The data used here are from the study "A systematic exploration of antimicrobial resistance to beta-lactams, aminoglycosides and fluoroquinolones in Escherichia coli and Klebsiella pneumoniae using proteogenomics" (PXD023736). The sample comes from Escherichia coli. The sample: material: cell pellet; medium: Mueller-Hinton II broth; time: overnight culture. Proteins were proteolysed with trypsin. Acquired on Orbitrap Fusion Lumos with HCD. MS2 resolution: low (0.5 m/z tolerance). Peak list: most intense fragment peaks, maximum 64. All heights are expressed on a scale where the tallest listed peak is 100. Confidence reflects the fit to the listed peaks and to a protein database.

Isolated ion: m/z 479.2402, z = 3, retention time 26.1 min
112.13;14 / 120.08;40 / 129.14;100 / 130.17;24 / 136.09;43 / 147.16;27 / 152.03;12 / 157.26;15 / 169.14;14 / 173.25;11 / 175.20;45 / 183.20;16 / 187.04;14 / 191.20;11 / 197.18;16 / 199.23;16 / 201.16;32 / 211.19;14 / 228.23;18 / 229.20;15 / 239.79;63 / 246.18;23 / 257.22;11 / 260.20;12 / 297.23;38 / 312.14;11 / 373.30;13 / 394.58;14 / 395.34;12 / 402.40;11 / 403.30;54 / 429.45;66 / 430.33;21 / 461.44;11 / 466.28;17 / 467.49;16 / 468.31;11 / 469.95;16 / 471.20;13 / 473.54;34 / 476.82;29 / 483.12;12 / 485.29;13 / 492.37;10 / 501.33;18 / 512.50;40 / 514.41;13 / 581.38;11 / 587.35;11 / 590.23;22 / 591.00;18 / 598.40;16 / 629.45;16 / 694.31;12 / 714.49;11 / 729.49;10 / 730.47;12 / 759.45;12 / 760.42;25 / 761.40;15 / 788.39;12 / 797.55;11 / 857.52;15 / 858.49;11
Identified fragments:
| m/z | ion |
|---|---|
| 175.20 | y(1)+ +R |
| 239.79 | y(3)++ +FR |
| 403.30 | y(6)++ +PN(+0.98)D |
| 476.82 | y(7)++ +F |
| 512.50 | y(8)++ +A |
| 590.23 | y(10)++ +GV |
| 257.22 | b(2)+ +QQ |
| 129.14 | b(2)++ |
| 466.28 | b(5)-H2O+ |
| 297.23 | y(4)++ or b(3)-NH3+ |
| 473.54 | p-H2O+++ |
| 120.08 | Imm-F |
Proposed sequence: QQGVAFPN(+0.98)DFRR
Confidence in the match: 98%
Other candidates: none found
PTMs: deamidation on N8
Formula: C63H94N20O19
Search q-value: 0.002
Species: Escherichia coli